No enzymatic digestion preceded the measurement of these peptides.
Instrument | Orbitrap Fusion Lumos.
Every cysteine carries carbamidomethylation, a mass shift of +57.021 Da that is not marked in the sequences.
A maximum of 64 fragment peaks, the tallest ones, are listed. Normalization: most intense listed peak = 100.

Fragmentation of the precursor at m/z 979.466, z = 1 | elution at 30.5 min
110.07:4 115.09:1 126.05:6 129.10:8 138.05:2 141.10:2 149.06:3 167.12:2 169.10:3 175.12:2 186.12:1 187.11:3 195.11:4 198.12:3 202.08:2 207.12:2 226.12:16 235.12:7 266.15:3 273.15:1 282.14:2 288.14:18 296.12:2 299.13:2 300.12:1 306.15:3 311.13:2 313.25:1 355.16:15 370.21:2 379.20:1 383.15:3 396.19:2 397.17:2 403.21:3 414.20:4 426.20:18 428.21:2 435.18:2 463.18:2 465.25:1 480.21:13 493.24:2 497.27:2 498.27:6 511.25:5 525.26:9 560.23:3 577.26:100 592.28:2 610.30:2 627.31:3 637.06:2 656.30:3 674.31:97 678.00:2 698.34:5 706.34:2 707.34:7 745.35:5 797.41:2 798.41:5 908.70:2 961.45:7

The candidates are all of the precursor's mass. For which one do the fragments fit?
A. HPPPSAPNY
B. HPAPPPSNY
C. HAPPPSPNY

Which one? B, HPAPPPSNY. Compare the matched b and y ions: 3 for A, 9 for B and 6 for C.

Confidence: confident
Peak annotations:
296.12,y2
383.15,y3
480.21,y4
577.26,y5
674.31,y6
745.35,y7
235.12,b2
306.15,b3
403.21,b4
463.18,y4-NH3
560.23,y5-NH3
656.30,y6-H2O
207.12,a2
961.45,p-H2O
141.10,internal PA-CO
167.12,internal PP-CO
169.10,internal PA
195.11,internal PP
202.08,internal SN
266.15,internal PAP
282.14,internal PPS
299.13,internal PSN
379.20,internal PPPS
396.19,internal PPSN
493.24,internal PPPSN
110.07,Imm-H
Apparently also in the isolation window: SGKPQEAVY (1+), giving b3 273.15, b4 370.21, b6 627.31, b7 698.34, y6 706.34, b8 797.41